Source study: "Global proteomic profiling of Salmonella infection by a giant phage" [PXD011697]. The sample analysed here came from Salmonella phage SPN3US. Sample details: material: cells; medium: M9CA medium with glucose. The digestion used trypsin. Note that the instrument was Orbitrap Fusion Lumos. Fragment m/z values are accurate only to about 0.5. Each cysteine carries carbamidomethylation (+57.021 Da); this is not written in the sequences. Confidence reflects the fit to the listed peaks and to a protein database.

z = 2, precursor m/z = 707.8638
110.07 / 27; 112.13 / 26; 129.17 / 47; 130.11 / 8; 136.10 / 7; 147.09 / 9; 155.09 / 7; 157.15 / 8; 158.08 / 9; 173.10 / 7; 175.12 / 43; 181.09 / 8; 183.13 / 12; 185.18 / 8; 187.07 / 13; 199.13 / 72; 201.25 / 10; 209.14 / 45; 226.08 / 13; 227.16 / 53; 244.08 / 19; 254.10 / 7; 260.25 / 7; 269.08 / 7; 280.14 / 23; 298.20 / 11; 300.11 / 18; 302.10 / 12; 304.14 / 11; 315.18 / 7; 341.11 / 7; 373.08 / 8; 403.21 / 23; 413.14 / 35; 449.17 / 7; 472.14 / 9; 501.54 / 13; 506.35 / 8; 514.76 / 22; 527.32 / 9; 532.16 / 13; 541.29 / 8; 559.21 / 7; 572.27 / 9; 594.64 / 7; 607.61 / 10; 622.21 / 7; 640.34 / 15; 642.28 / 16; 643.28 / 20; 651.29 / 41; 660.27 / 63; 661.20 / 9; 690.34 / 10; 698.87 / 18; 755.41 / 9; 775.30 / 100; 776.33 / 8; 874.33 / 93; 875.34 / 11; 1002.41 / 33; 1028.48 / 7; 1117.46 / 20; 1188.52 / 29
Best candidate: (+26)-ISADKVDQEVER
Reliability: 70%
Alternative assignments: another sequence or form, 30%
Fragment ions:
775.30 → y6
874.33 → y7
199.13 → a2
660.27 → y5
227.16 → b2
209.14 → b2-H2O
175.12 → y1
413.14 → b4
1002.41 → y8
1188.52 → y10
112.13 → a1
280.14 → b3-H2O
403.21 → y3
1117.46 → y9
643.28 → y5-NH3
698.87 → prec-H2O++
642.28 → y5-H2O
640.34 → b6
532.16 → y4
298.20 → b3
304.14 → y2
875.34 → y7 iso1
755.41 → b7
158.08 → y1-NH3
661.20 → y5 iso1
541.29 → b5
776.33 → y6 iso1
622.21 → b6-H2O
594.64 → y10++
559.21 → y9++